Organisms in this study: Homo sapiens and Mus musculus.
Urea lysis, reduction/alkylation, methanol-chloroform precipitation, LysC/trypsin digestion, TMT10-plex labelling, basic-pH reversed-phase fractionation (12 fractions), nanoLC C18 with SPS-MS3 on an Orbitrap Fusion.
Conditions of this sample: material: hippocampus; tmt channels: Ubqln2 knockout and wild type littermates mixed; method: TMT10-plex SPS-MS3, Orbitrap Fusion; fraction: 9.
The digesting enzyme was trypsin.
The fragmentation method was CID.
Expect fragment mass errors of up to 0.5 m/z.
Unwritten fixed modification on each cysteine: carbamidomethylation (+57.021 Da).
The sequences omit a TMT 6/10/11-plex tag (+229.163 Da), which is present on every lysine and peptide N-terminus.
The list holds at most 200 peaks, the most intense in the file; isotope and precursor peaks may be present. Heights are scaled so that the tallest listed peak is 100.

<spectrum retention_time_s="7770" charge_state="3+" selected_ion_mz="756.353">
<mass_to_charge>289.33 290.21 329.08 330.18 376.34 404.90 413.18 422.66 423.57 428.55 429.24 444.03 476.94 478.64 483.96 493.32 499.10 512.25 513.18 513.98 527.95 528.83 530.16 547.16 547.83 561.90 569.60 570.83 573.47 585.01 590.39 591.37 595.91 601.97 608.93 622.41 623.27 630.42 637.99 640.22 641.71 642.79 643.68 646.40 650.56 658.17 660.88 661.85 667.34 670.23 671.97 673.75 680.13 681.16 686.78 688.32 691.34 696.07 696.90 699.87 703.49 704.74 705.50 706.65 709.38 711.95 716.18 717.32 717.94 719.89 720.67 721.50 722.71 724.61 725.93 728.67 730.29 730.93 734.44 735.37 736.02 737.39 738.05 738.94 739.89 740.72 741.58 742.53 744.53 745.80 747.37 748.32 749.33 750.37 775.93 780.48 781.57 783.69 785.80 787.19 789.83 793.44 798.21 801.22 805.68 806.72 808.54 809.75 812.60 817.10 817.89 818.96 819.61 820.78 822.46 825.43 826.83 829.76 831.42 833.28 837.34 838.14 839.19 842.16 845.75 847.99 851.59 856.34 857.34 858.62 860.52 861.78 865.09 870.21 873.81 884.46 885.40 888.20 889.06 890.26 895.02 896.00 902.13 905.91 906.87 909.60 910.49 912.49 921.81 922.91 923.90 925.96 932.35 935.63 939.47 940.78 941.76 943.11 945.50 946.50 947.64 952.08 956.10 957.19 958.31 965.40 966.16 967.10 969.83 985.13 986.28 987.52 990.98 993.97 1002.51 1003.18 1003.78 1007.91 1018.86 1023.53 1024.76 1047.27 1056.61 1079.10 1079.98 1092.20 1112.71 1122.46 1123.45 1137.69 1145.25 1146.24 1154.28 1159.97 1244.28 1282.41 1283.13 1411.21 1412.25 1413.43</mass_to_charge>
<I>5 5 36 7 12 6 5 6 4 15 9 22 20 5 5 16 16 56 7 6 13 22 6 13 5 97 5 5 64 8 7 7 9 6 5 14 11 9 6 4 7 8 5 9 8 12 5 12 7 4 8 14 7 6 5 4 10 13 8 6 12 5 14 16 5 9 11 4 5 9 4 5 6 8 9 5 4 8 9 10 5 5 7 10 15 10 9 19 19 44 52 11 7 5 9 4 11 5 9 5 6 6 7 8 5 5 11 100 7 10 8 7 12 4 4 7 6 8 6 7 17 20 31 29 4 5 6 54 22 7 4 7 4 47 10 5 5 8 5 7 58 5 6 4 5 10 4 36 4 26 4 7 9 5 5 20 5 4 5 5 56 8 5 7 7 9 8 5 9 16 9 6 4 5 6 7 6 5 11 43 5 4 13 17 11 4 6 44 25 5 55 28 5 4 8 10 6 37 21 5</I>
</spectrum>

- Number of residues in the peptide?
  Residues: 19.

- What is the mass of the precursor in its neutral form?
  Take the m/z, subtract 1.00728, multiply what remains by 3, and you get 2266.037 Da.

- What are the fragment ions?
  329.08 = y3, 444.03 = y4, 493.32 = y9 2+, 561.90 = b9 2+, 573.47 = y10 2+, 658.17 = y12 2+, 691.34 = b4, 745.80 = b12-H2O 2+, 856.34 = y8, 857.34 = y8 isotope, 912.49 = b15 2+, 969.83 = b16 2+, 1023.53 = b8, 1122.46 = b9, 1123.45 = b9 isotope, 1145.25 = y10, 1146.24 = y10 isotope, 1282.41 = b10

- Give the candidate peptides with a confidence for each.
  GMLCGFGAVCEPSVEDPGR
Probability correct: 99%

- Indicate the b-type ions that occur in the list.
  b4, b8, b9, b10, b15 and b16.

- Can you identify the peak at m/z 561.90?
  m/z 561.90 is assigned as b9 2+, that is, the first 9 residues (GMLCGFGAV), charge 2+.